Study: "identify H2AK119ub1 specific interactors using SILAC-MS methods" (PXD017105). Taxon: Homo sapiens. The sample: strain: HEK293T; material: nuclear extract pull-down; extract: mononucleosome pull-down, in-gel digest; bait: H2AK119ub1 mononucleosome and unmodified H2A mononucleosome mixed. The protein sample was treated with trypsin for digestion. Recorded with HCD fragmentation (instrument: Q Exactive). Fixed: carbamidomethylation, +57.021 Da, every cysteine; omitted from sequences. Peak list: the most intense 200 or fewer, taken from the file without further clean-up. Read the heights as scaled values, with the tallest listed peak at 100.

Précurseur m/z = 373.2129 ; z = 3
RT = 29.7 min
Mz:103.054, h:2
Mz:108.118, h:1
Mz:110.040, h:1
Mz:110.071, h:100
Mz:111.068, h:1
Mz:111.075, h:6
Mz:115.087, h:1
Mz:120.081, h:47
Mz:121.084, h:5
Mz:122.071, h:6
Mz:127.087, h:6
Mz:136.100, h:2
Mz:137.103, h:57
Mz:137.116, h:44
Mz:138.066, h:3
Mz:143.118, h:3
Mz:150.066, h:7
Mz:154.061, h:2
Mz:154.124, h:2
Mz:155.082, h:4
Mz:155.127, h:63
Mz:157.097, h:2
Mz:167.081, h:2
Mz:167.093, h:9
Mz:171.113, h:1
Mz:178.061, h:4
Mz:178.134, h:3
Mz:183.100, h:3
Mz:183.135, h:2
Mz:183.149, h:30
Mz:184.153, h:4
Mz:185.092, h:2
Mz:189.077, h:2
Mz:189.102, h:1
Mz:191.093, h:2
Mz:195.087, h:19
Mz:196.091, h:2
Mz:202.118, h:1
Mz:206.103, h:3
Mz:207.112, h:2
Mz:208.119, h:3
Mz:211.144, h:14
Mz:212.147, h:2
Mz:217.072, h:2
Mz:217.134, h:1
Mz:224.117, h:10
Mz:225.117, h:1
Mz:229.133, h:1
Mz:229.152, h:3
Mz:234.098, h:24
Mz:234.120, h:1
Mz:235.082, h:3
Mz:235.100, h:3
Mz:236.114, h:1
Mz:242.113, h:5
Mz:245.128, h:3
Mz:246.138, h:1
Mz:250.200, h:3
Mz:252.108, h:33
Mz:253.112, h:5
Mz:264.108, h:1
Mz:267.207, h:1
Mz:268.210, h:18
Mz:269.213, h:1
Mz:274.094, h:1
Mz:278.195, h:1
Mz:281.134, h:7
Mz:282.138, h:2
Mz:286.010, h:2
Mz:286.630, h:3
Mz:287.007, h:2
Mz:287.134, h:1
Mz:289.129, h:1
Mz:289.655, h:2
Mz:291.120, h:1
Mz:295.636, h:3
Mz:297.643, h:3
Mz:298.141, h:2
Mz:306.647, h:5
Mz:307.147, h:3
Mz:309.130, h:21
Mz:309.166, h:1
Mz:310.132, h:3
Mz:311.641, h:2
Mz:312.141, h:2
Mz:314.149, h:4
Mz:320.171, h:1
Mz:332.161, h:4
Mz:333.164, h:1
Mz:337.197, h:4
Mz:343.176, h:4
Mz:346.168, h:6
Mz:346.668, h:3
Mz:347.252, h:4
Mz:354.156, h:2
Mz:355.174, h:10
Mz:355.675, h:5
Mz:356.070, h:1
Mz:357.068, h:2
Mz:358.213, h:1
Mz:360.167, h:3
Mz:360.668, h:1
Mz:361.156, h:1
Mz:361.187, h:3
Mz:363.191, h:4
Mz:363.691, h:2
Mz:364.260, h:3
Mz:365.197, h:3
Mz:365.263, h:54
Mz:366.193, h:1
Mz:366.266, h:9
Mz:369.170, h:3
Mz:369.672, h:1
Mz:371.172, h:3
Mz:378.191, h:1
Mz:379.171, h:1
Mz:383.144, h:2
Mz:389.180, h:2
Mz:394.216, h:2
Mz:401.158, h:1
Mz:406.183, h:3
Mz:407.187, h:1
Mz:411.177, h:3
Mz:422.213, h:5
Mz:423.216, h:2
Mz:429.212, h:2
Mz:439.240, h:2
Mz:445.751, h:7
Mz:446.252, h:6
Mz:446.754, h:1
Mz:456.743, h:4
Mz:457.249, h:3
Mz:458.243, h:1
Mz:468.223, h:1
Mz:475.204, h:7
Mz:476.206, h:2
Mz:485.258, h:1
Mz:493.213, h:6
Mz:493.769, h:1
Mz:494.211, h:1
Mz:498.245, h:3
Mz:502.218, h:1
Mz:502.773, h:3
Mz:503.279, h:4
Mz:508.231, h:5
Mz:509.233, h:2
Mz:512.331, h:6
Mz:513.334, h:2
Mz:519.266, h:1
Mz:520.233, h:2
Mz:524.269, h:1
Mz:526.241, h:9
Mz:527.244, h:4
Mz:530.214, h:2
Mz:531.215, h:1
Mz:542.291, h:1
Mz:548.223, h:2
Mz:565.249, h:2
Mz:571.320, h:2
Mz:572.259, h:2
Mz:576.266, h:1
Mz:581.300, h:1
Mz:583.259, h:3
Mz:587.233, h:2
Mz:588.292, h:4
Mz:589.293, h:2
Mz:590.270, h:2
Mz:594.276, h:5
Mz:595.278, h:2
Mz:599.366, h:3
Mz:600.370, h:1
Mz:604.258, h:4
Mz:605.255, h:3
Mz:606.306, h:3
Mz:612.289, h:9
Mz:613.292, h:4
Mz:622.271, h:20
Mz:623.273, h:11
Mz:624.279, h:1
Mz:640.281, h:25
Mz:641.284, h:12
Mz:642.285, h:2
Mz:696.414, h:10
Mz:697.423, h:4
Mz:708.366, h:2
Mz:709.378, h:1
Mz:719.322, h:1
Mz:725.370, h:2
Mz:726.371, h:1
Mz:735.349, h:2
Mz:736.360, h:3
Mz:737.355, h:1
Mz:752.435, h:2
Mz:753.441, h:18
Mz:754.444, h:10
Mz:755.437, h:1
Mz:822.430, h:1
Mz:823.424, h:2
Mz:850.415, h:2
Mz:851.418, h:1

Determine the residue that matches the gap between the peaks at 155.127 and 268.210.
With a residue mass of 113.084, leucine or isoleucine (L/I) matches the gap of 113.083.

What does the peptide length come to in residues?
Peptide length = 11 residues.

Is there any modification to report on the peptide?
Yep: a heavy SILAC label on K11.

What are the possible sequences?
LGGHGPSFPLK(+8.01)
Confidence in the match: almost certain, 99%

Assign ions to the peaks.
155.127 y1, 268.210 y2, 365.263 y3, 183.135 y3++, 512.331 y4, 599.366 y5, 696.414 y6, 753.441 y7, 445.751 y8++, 502.773 y10++, 171.113 b2, 183.100 b4++, 422.213 b5, 519.266 b6, 850.415 b9, 137.116 y1-H2O, 250.200 y2-H2O, 347.252 y3-H2O, 493.769 y10-H2O++, 588.292 b7-H2O, 735.349 b8-H2O, 143.118 a2, 394.216 a5, 242.113 GPS internal, 252.108 GGH internal, 309.130 GGHG internal, 314.149 PSF-H2O internal, 332.161 PSF internal, 358.213 FPL internal, 379.171 HGPS internal, 389.180 GPSF internal, 429.212 PSFP internal, 110.071 imm. H, 120.081 imm. F, 111.075 imm. H isotope, 121.084 imm. F isotope, 253.112 GGH internal isotope, 269.213 y2 isotope, 310.132 GGHG internal isotope, 333.164 PSF internal isotope, 366.266 y3 isotope, 423.216 b5 isotope, 446.252 y8++ isotope, 446.754 y8++ 2nd isotope, 503.279 y10++ isotope, 513.334 y4 isotope, 589.293 b7-H2O isotope, 600.370 y5 isotope, 697.423 y6 isotope, 754.444 y7 isotope, 851.418 b9 isotope